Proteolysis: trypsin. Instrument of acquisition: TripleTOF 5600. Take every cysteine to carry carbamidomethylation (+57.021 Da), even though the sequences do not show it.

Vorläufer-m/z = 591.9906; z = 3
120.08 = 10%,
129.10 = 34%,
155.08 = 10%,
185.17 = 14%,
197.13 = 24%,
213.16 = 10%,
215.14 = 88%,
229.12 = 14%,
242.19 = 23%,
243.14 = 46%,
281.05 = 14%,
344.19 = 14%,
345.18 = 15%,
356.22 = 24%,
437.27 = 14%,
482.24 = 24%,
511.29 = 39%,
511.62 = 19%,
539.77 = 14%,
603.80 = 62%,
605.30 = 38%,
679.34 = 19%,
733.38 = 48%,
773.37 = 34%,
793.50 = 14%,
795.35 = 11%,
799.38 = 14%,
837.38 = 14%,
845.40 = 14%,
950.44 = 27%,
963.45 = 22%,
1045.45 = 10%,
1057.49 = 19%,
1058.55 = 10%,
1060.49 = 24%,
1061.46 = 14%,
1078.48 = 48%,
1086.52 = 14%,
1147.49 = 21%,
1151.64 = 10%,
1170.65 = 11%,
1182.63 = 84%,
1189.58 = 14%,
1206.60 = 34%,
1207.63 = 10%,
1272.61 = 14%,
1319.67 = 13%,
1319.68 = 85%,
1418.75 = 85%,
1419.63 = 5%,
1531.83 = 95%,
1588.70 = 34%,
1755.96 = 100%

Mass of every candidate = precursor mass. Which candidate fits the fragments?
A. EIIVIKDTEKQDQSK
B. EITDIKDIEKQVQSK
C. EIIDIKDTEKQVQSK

Answer A: EIIVIKDTEKQDQSK.

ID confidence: 0.99
Fragment matches:
| m/z | ion |
|---|---|
| 129.10 | y1-H2O |
| 215.14 | a2 |
| 242.19 | int IK |
| 243.14 | b2 |
| 344.19 | y3-H2O |
| 345.18 | y3-NH3 |
| 356.22 | b3 |
| 437.27 | b4-H2O |
| 482.24 | y8²⁺ |
| 603.80 | y10²⁺ |
| 605.30 | y5 |
| 733.38 | y6 |
| 845.40 | y7-NH3 |
| 1060.49 | y9-H2O |
| 1206.60 | y10 |
| 1319.68 | y11 |
| 1418.75 | y12 |
| 1531.83 | y13 |